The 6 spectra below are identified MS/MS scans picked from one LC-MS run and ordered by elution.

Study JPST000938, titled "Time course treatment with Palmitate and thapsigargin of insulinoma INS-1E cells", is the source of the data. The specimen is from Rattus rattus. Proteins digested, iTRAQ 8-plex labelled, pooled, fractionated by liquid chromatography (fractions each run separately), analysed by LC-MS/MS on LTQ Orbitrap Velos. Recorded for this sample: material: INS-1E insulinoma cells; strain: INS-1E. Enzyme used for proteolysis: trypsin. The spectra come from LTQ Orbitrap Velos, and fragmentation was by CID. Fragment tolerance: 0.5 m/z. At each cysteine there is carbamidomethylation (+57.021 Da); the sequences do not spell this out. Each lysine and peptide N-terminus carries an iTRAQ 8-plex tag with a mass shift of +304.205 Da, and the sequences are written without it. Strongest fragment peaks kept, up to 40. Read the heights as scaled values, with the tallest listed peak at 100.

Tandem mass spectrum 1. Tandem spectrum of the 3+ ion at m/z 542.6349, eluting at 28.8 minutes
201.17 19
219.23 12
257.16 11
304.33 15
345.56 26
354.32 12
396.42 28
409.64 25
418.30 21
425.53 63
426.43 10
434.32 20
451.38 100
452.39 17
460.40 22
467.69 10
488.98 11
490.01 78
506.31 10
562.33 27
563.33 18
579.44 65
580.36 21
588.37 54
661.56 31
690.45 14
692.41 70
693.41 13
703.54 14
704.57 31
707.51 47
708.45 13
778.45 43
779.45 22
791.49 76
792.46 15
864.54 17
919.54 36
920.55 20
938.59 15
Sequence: EEEVQQQK - firm, 99%
What each peak is:
451.38 → y1
791.49 → b4
692.41 → b3
579.44 → y2
588.37 → b7^2
707.51 → y3
919.54 → b5
396.42 → b4^2
460.40 → b5^2
580.36 → y2 iso1
418.30 → y4^2
920.55 → b5 iso1
434.32 → b1
452.39 → y1 iso1
792.46 → b4 iso1
690.45 → y3-NH3
693.41 → b3 iso1
708.45 → y3 iso1
354.32 → y3^2

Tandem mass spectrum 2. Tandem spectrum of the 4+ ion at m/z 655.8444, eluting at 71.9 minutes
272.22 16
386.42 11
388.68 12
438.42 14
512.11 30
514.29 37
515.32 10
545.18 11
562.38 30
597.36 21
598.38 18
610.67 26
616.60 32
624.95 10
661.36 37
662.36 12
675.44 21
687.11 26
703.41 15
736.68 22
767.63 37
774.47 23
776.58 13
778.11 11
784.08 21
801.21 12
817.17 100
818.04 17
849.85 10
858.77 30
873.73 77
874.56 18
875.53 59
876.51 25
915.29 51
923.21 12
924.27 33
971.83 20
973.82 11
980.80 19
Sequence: AGELTEDEVERVITIM[Oxidation]QNPR - firm, 99%
What each peak is:
817.17 → b12^2
873.73 → b13^2
875.53 → y7
514.29 → y4
661.36 → y5
767.63 → b11^2
924.27 → b14^2
562.38 → b3
858.77 → y14^2
687.11 → y11^2
876.51 → y7 iso1
774.47 → y6
736.68 → y12^2
675.44 → b4
980.80 → b15^2
272.22 → y2
438.42 → y7^2
776.58 → b5
662.36 → y5 iso1
801.21 → y13^2
923.21 → y15^2
386.42 → y3
973.82 → y16^2
515.32 → y4 iso1

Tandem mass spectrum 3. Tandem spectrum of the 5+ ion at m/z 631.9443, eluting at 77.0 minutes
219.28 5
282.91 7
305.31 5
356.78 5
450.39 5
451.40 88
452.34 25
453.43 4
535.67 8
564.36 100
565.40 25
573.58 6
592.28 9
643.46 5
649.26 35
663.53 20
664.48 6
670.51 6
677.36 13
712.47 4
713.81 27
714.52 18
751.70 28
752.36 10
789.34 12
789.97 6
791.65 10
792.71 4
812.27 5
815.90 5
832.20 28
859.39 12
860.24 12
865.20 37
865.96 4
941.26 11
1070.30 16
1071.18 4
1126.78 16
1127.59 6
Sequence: M[Oxidation]LM[Oxidation]EEDAEKYEELLQVIK - firm, 99%
What each peak is:
564.36 → y2
451.40 → y1
663.53 → y3
1126.78 → b13^2
1070.30 → b12^2
859.39 → b9^2
941.26 → b10^2
791.65 → y4
282.91 → y2^2
664.48 → y3 iso1
356.78 → b3^2
643.46 → b8^2
712.47 → b3
792.71 → y4 iso1

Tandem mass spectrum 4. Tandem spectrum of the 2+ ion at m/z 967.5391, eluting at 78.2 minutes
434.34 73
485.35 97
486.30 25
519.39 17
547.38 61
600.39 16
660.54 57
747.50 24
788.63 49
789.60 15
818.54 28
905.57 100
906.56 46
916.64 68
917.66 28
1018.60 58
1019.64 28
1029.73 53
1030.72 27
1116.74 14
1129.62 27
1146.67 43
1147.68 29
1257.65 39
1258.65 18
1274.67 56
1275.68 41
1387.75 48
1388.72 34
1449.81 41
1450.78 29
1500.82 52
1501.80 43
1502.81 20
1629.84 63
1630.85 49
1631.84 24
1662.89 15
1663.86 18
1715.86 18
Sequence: ELLQQISAFDNVPR - firm, 99%
What each peak is:
905.57 → y8
485.35 → y4
434.34 → b1
916.64 → b5
547.38 → b2
1018.60 → y9
660.54 → b3
1274.67 → y11
1029.73 → b6
1500.82 → y13
788.63 → b4
1387.75 → y12
906.56 → y8 iso1
1146.67 → y10
1501.80 → y13 iso1
1275.68 → y11 iso1
1449.81 → b10
1388.72 → y12 iso1
1450.78 → b10 iso1
1147.68 → y10 iso1
818.54 → y7
917.66 → b5 iso1
1019.64 → y9 iso1
1030.72 → b6 iso1
1129.62 → y10-NH3
486.30 → y4 iso1
747.50 → y6
1663.86 → b12 iso1
519.39 → a2
600.39 → y5
789.60 → b4 iso1
1662.89 → b12
1116.74 → b7

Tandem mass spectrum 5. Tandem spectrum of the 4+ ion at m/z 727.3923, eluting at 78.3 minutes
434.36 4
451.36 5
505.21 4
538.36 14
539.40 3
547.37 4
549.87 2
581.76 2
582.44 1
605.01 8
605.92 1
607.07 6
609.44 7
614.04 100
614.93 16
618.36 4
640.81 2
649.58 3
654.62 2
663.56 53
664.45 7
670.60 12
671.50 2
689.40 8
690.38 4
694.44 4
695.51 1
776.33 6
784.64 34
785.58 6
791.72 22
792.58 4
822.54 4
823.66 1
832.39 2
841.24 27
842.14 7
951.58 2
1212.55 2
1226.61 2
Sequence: ELFQEM[Oxidation]NIELIPPYM[Oxidation]IASK - firm, 99%
What each peak is:
614.04 → y8^2
663.56 → b8^2
784.64 → b10^2
841.24 → b11^2
791.72 → y11^2
538.36 → y2
670.60 → y9^2
609.44 → y3
451.36 → y1
694.44 → b3
547.37 → b2
822.54 → b4
539.40 → y2 iso1
951.58 → b5
823.66 → b4 iso1
695.51 → b3 iso1

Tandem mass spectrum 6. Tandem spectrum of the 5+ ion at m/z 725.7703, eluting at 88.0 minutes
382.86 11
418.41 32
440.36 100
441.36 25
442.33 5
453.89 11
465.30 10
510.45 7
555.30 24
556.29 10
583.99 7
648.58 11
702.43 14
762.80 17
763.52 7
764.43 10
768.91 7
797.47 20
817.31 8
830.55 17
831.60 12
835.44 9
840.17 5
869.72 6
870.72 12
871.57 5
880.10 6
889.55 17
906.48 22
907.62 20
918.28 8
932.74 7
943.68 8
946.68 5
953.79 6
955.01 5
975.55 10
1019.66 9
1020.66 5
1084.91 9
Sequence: CGNQAAIM[Oxidation]ELDDTLKYSFLQFDPAPR - good, 90%
What each peak is:
440.36 → y4
418.41 → b5^2
441.36 → y4 iso1
555.30 → y5
906.48 → b6
830.55 → y7
889.55 → b6-NH3
702.43 → y6
870.72 → b13^2
831.60 → y7 iso1
648.58 → b9^2
382.86 → b4^2
453.89 → b6^2
465.30 → b1
764.43 → b4
556.29 → y5 iso1
1019.66 → b7
835.44 → b5
1020.66 → b7 iso1